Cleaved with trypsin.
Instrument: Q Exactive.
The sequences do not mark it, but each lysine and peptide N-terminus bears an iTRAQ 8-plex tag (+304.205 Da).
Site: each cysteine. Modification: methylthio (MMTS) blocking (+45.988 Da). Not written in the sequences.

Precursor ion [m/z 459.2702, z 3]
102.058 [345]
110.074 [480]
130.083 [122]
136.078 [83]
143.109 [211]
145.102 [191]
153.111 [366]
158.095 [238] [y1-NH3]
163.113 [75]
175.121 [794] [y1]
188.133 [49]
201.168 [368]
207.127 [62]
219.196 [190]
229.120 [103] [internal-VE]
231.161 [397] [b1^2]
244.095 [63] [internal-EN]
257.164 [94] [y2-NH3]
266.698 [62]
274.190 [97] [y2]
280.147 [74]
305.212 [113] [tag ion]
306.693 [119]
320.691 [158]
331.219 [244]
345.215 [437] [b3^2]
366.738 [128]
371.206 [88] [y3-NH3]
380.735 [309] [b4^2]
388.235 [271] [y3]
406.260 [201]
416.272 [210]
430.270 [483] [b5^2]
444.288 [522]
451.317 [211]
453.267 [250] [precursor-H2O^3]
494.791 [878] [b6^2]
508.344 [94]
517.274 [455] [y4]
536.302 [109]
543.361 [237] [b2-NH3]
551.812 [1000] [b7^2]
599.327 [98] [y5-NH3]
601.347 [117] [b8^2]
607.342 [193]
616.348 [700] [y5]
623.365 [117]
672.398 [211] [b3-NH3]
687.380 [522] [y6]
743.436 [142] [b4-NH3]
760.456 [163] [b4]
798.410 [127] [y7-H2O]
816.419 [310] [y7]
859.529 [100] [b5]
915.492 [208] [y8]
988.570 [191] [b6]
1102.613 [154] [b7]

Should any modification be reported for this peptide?
No, nothing to report.

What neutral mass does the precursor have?
Result 1374.789 Da; calc: (m/z − 1.00728) × 3.

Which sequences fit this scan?
RVEAVENVR (high, 99%)

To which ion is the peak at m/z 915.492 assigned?
The peak at m/z 915.492 is y8: the last 8 residues (VEAVENVR), charge 1+.

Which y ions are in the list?
y1, y2, y3, y4, y5, y6, y7 and y8.